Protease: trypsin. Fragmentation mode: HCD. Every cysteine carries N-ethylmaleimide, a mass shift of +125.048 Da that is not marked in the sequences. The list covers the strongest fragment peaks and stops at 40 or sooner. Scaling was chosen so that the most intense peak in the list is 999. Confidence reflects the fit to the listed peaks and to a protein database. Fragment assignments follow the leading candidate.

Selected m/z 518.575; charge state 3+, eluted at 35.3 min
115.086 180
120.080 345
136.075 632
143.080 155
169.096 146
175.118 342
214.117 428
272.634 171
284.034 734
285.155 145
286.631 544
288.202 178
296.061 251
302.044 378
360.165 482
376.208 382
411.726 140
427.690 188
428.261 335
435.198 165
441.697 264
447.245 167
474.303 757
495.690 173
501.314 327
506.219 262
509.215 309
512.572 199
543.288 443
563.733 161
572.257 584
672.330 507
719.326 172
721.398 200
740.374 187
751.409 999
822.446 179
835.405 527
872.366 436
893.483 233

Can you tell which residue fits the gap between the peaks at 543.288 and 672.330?
The step is 129.042; glutamate (E) has residue mass 129.043 and matches it.

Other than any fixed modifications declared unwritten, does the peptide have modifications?
Modified: yes (deamidation on N8).

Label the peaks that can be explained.
y(1) +R 175.118
y(4) +GVP 428.261
y(5) +N[Deamidated] 543.288
y(6) +E 672.330
b(3) +RYD 435.198
b(4) +H 572.257
b(4)²⁺ 286.631
b(5) +F 719.326
b(5)²⁺ 360.165
b(6)²⁺ +Y 441.697
b(7)²⁺ +E 506.219
b(8)²⁺ +N[Deamidated] 563.733
precursor-H2O³⁺ 512.572
immonium F 120.080
immonium Y 136.075

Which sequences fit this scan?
{"RYDHFYEN[Deamidated]GVPR": "confident, 99%"}

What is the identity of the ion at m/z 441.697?
m/z 441.697 is b(6)²⁺: the first 6 residues (RYDHFY), charge 2+.

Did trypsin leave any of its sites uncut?
1, located after R1.

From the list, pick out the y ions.
y1, y4, y5 and y6.